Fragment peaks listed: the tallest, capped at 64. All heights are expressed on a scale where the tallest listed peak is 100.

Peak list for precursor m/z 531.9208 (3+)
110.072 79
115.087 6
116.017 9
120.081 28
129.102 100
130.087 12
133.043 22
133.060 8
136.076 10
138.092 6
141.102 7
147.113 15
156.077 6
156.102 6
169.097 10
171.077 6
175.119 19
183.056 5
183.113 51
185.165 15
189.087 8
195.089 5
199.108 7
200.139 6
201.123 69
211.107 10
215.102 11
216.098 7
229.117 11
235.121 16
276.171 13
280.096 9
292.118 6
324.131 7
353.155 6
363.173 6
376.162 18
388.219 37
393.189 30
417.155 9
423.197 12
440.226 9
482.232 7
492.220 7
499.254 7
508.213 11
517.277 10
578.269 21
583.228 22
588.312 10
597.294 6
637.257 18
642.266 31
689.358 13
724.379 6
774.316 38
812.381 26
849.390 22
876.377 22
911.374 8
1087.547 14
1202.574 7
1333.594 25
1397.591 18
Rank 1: EVVDFKPHPQHM(+15.99)N [favoured]
Observed mass: 1592.741 Da
Peaks accounted for: {"imm(H)": 110.072, "a2": 201.123, "y5": 642.266, "imm(F)": 120.081, "y7-CH4SO": 812.381, "y7": 876.377, "y5-CH4SO": 578.269, "y9-CH4SO": 1087.547, "b2": 229.117, "b2-H2O": 211.107, "y2": 280.096, "y3": 417.155, "y1": 133.060, "y2-CH4SO": 216.098, "y10-CH4SO": 1202.574, "y3-CH4SO": 353.155}

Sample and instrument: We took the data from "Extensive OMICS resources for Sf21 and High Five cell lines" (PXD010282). Organisms in this study: Spodoptera frugiperda and Trichoplusia ni. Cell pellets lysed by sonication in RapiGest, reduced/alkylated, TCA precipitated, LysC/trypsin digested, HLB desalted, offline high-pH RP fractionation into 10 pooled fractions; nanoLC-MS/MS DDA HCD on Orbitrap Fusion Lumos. Conditions of this sample: strain: Sf21; material: cells; extract: tryptic peptides, high pH reversed-phase prefractionated; method: MaxQuant Andromeda peak list, HCD FTMS. Peptides were produced with trypsin as the protease. Charge deconvolution was applied to those fragments whose charge was readable.